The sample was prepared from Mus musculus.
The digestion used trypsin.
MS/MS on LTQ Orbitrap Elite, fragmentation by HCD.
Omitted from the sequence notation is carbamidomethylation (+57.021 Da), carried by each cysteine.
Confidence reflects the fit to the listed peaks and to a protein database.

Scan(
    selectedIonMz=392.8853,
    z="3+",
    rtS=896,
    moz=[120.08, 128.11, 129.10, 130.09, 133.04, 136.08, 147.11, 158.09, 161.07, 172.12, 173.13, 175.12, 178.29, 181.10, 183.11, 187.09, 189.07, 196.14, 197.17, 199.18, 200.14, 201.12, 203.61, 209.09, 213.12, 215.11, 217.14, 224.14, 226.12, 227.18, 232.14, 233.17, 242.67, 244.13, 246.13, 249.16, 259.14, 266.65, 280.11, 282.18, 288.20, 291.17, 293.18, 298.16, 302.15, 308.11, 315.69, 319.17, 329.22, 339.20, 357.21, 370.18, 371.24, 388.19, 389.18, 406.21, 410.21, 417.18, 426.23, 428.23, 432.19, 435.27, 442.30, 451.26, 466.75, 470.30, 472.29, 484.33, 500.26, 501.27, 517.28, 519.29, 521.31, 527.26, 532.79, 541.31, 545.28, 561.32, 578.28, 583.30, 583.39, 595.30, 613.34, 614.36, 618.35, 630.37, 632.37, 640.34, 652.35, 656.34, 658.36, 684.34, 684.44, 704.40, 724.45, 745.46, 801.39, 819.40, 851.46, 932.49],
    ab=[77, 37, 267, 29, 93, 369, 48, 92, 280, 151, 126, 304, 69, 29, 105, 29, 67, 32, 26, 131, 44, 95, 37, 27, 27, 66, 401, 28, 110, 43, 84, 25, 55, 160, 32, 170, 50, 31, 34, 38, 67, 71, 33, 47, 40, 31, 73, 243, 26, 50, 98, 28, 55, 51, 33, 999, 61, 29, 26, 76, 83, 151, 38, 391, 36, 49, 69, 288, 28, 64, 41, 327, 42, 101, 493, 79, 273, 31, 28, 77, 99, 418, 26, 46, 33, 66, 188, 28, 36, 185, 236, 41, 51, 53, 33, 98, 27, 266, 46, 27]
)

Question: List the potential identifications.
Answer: GMDKILLSSGR
Estimated probability: 0.99

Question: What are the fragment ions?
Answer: [(158.09, "y1-NH3"), (161.07, "a2"), (175.12, "y1"), (189.07, "b2"), (203.61, "y4^2"), (215.11, "y2-NH3"), (232.14, "y2"), (302.15, "y3-NH3"), (319.17, "y3"), (357.21, "DKI internal"), (388.19, "y4-H2O"), (389.18, "y4-NH3"), (406.21, "y4"), (432.19, "b4"), (470.30, "DKIL internal"), (517.28, "a5"), (519.29, "y5"), (527.26, "b5-H2O"), (545.28, "b5"), (632.37, "y6"), (640.34, "b6-H2O"), (658.36, "b6"), (745.46, "y7")]
Likely co-fragmented peptide: MIIYDLHGSK/3 at m/z 392.87, with y1 147.11, y3 291.17, y4 428.23, y5 541.31, y6 656.34, y7 819.40, y8 932.49